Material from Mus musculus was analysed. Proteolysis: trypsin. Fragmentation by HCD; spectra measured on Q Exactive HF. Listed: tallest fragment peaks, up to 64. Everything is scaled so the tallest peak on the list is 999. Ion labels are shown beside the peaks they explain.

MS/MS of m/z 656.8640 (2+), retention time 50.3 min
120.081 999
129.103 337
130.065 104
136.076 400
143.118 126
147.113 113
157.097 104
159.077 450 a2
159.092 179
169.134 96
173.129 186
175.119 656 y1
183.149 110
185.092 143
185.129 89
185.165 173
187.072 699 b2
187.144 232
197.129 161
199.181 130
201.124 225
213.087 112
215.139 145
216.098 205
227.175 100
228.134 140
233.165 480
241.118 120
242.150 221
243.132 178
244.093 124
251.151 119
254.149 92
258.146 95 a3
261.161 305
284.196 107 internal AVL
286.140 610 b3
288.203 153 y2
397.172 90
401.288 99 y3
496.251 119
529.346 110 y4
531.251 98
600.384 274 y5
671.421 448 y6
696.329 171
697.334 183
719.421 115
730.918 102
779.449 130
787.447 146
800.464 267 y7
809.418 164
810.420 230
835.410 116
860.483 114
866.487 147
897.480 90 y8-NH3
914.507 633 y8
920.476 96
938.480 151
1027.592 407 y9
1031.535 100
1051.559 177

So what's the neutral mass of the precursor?
Computed: 1311.713 Da. Method: (m/z − 1.00728) × 2.

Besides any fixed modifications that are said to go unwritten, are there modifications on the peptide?
None to report.

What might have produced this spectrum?
* DAVLNEAAQILR (very strong)

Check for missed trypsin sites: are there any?
No site was missed.

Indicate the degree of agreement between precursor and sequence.
Theoretical m/z = 656.8646, thus error = -0.9 ppm.

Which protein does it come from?
RNA transcription, translation and transport factor protein (RTRAF, Q9CQE8), residues 194 to 205.

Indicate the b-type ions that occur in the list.
b2 and b3.